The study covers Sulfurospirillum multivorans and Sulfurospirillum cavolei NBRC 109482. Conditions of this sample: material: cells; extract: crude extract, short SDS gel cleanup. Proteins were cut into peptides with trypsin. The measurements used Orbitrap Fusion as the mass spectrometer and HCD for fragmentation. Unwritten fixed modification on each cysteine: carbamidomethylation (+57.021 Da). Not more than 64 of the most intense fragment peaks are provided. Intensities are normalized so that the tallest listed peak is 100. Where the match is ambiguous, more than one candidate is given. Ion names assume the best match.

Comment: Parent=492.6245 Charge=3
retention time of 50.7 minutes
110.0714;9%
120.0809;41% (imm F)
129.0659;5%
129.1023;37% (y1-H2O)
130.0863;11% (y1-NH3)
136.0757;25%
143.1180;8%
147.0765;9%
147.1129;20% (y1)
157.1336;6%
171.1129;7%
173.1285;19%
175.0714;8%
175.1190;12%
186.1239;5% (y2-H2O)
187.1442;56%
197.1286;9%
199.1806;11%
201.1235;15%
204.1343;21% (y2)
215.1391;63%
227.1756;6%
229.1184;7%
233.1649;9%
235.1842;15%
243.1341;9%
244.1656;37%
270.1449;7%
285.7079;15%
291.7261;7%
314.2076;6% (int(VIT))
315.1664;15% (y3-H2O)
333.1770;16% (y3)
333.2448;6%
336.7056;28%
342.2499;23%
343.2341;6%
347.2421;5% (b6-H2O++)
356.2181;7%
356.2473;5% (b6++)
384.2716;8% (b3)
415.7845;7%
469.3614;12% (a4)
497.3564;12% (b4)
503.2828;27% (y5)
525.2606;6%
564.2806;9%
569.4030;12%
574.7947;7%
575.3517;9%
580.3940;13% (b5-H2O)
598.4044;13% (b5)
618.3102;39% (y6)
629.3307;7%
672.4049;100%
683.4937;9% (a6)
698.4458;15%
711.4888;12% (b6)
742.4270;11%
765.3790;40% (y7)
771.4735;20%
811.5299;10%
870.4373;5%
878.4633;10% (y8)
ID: RKVITLFDGIEGK
Certainty: almost certain, 99%
PTMs: none | Bond coverage: 9 of 12 | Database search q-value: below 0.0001 | Taxon: Sulfurospirillum multivorans | Measured neutral mass: 1474.852 Da | Order not shown by the fragments: R1-V3, G9-I10